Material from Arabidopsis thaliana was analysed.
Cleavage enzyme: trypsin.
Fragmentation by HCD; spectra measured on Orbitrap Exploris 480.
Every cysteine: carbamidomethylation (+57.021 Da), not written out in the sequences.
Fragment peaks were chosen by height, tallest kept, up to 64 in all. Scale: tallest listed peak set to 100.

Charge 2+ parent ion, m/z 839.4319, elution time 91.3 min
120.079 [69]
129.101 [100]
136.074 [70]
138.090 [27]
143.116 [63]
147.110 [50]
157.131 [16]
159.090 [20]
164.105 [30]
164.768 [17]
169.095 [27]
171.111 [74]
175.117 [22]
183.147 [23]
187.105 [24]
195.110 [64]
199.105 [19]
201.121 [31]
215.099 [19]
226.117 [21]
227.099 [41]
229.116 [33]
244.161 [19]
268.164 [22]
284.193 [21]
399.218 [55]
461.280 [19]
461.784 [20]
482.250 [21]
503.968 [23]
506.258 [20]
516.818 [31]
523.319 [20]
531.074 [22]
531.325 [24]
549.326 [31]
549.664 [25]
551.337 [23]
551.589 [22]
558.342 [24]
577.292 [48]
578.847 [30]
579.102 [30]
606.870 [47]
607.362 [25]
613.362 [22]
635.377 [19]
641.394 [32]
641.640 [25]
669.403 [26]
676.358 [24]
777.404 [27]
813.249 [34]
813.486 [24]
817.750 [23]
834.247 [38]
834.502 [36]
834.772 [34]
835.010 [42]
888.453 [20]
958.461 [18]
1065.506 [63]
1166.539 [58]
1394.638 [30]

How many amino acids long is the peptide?
Its length is 15 residues.

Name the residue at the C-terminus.
The residue is lysine (K).

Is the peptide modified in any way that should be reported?
No, nothing to report.

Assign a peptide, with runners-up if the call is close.
GLLDLTCQTVADMIK [99%]

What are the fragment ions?
129.10 -> y1-H2O, 171.11 -> b2, 143.12 -> a2, 1065.51 -> y9, 1166.54 -> y10, 399.22 -> b4, 147.11 -> y1, 577.29 -> y5, 1394.64 -> y12, 777.40 -> y7, 676.36 -> y6, 284.19 -> b3, 888.45 -> y8-NH3, 506.26 -> y4

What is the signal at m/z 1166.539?
m/z 1166.539, ion y10, the last 10 residues (TCQTVADMIK), charge 1+.

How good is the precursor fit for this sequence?
The m/z should be 839.4311 in theory, so the error is +0.9 ppm.

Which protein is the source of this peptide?
SKP1-like protein 1B (SKP1B, Q9FHW7), residues 123 to 137; number of other genes with the same peptide: 1.

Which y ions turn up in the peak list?
y1, y4, y5, y6, y7, y9, y10 and y12.